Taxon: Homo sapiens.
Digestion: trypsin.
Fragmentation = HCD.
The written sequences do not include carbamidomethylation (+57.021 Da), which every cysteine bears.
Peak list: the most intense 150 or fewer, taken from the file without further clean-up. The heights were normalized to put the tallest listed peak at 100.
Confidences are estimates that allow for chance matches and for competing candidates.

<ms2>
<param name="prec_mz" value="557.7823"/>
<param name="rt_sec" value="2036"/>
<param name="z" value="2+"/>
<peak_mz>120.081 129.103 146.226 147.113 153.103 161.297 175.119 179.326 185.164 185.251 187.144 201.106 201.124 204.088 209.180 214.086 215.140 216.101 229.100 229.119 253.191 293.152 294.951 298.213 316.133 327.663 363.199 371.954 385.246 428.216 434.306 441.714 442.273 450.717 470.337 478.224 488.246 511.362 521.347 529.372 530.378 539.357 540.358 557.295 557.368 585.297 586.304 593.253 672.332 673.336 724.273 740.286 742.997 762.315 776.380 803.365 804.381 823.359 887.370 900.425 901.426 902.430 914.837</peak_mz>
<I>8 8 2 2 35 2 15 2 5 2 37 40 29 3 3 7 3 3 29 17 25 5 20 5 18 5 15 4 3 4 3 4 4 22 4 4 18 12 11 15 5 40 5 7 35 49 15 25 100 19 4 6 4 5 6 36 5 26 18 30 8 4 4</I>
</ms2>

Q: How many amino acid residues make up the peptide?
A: 10 residues long.

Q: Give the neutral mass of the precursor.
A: Applying (m/z − 1.00728) × 2 yields 1113.550 Da.

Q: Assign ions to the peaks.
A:
175.119  y1 +R
488.246  y4 +PSE
585.297  y5 +P
293.152  y5++
672.332  y6 +S
803.365  y7 +M
900.425  y8 +P
450.717  y8++
215.140  b2 +TL
327.663  y6-H2O++
441.714  y8-H2O++
187.144  a2
316.133  int. PMS
586.304  y5 isotope
673.336  y6 isotope
901.426  y8 isotope
902.430  y8 2nd isotope

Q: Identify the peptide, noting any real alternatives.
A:
1. TLPMSPPSER 99%